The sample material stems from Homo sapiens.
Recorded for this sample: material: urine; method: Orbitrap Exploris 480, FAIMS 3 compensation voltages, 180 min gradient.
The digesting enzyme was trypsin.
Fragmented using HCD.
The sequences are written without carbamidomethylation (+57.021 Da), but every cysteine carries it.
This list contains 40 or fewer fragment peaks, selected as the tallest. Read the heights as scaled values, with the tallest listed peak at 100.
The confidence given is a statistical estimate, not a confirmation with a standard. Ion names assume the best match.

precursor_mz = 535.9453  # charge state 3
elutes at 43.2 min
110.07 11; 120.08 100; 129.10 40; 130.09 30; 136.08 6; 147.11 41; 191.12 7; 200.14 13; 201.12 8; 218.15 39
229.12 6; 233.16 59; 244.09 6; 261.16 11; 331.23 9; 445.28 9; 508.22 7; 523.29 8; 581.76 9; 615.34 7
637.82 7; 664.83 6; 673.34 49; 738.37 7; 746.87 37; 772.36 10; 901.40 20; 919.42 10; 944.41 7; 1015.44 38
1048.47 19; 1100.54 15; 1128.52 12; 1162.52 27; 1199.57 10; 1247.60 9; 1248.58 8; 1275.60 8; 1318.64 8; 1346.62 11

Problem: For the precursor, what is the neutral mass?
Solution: The calculation (m/z − 1.00728) × 3 returns 1604.814 Da.

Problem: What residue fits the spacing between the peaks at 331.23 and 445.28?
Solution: Gap of 114.05 observed, consistent with residue mass 114.04 for asparagine (N).

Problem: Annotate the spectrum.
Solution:
immonium F	120.08
a(2)	233.16
y(12)++	673.34
y(1)	147.11
y(1)-H2O	129.10
y(2)	218.15
y(13)++	746.87
y(1)-NH3	130.09
y(2)-H2O	200.14
b(2)	261.16
a(11)	1247.60
y(4)	445.28
y(3)	331.23
y(2)-NH3	201.12
y(9)++	523.29
b(11)	1275.60
y(11)++	637.82
y(13)-NH3++	738.37
int. VE	229.12
int. EN	244.09
y(12)-NH3++	664.83

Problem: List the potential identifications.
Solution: IFANDRESVENLAK - confident, 99%

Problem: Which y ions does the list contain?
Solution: y1, y2, y3, y4, y9, y11, y12 and y13.